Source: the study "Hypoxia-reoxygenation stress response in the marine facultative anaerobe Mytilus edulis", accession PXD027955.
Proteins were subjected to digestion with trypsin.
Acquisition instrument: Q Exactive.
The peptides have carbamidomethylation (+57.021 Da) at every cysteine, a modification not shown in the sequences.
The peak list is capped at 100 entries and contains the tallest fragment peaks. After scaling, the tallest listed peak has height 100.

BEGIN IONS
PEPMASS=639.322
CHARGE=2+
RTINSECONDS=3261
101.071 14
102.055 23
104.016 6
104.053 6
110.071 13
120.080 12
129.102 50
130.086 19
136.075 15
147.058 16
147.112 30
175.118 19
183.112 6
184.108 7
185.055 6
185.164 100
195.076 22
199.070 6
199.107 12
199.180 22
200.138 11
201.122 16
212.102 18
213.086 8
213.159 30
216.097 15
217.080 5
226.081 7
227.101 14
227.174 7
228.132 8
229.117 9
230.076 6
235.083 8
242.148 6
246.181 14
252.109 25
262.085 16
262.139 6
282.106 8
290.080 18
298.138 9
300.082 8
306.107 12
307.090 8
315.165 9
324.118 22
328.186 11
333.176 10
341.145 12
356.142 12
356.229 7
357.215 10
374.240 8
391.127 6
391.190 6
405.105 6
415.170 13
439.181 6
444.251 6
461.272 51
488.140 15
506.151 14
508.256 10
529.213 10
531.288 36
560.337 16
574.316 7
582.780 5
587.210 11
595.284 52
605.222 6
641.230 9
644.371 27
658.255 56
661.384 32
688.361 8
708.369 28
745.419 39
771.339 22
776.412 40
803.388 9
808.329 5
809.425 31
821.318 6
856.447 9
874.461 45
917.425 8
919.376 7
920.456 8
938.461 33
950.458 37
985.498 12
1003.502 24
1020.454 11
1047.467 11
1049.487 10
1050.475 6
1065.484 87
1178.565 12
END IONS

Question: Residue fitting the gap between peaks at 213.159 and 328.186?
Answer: Subtraction gives 115.027, which matches the residue mass of aspartate (D) (115.027).

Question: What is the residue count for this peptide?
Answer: Its length is 11 residues.

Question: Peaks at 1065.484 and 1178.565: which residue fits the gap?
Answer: Subtraction gives 113.081, which matches the residue mass of leucine or isoleucine (L/I) (113.084).

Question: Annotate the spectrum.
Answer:
- y1+, 147.112
- y2+, 246.181
- y3+, 374.240
- y4+, 461.272
- y8+, 950.458
- y9+, 1065.484
- y10+, 1178.565
- b2+, 213.159
- b3+, 328.186
- y1-H2O+, 129.102
- y1-NH3+, 130.086
- y3-H2O+, 356.229
- y3-NH3+, 357.215
- y9-H2O+, 1047.467
- a2+, 185.164
- int(SQV), 315.165
- immonium Q, 101.071

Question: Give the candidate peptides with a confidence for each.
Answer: VLDCDTISQVK
Confidence in the match: firm

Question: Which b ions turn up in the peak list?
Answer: b2 and b3.

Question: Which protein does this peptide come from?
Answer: PLXNA (MEDL_20151, A0A8S3RFN2), residues 1140 to 1150; it is shared, with other genes numbering 9.

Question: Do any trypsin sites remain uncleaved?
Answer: There are none.